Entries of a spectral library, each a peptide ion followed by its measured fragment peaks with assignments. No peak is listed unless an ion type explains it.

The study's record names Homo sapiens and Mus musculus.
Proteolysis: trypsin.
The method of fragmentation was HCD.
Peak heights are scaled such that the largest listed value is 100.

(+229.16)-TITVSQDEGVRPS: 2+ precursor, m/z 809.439
* 331.217 -> 100 (b1),
* 230.170 -> 81 (whole tag),
* 644.335 -> 52 (y6),
* 303.222 -> 39 (a1),
* 515.293 -> 34 (y5),
* 545.348 -> 32 (b3),
* 444.300 -> 26 (b2),
* 203.102 -> 25 (y2),
* 1174.561 -> 22 (y11),
* 800.429 -> 18 (precursor-H2O 2+),
* 1287.645 -> 17 (y12),
* 708.385 -> 15 (b11 2+),
* 416.306 -> 14 (a2),
* 342.177 -> 13 (y3-NH3),
* 1160.593 -> 13 (b9),
* 1073.519 -> 13 (y10),
* 731.443 -> 12 (b5),
* 442.240 -> 9 (int(EGVR)),
* 527.337 -> 8 (b3-H2O),
* 1103.565 -> 8 (b8),
* 331.122 -> 7 (int(SQD)),
* 626.411 -> 6 (b4-H2O),
* 626.319 -> 6 (y6-H2O),
* 359.203 -> 5 (y3),
* 112.087 -> 4 (R-NH3 immonium)
Assignment confidence: 0.99

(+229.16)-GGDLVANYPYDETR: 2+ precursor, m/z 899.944
* 459.239 -> 100 (b3),
* 230.169 -> 57 (whole tag),
* 405.208 -> 53 (y3),
* 856.470 -> 52 (b7),
* 572.324 -> 51 (b4),
* 276.166 -> 50 (y2),
* 671.393 -> 43 (b5),
* 1340.649 -> 32 (y11),
* 175.118 -> 30 (y1),
* 742.429 -> 27 (b6),
* 376.150 -> 23 (int(PYD)),
* 780.351 -> 23 (y6),
* 1019.535 -> 17 (b8),
* 1128.495 -> 17 (y9),
* 1227.560 -> 13 (y10),
* 643.398 -> 13 (a5),
* 943.411 -> 13 (y7),
* 136.075 -> 12 (Y immonium),
* 763.326 -> 12 (y6-NH3),
* 158.092 -> 11 (y1-NH3),
* 259.138 -> 10 (y2-NH3),
* 505.190 -> 10 (int(PYDE)),
* 233.127 -> 9 (int(YP-CO)),
* 287.192 -> 8 (b1),
* 828.475 -> 8 (a7),
* 544.329 -> 8 (a4),
* 1057.457 -> 7 (y8),
* 387.202 -> 6 (y3-H2O),
* 1040.429 -> 6 (y8-NH3),
* 1394.681 -> 5 (b11),
* 261.122 -> 5 (int(YP)),
* 344.215 -> 5 (b2),
* 186.087 -> 5 (int(AN)),
* 539.217 -> 5 (int(YPYD)),
* 520.234 -> 4 (y4),
* 683.302 -> 4 (y5)
Assignment confidence: 0.99

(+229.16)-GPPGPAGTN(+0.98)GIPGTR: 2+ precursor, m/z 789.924
* 600.345 -> 100 (y6),
* 230.169 -> 70 (whole tag),
* 287.190 -> 50 (b1),
* 413.213 -> 37 (y4-NH3),
* 646.832 -> 31 (y14 2+),
* 430.240 -> 29 (y4),
* 979.499 -> 29 (b9),
* 1036.521 -> 20 (b10),
* 1195.594 -> 20 (y13),
* 538.317 -> 19 (b4),
* 1149.603 -> 18 (b11),
* 175.118 -> 18 (y1),
* 259.196 -> 15 (a1),
* 384.244 -> 15 (b2),
* 1041.533 -> 13 (y11),
* 1098.554 -> 12 (y12),
* 1292.672 -> 8 (y14),
* 598.312 -> 8 (y13 2+),
* 706.403 -> 7 (b6),
* 780.919 -> 7 (precursor-H2O 2+),
* 158.091 -> 4 (y1-NH3)
Assignment confidence: 0.99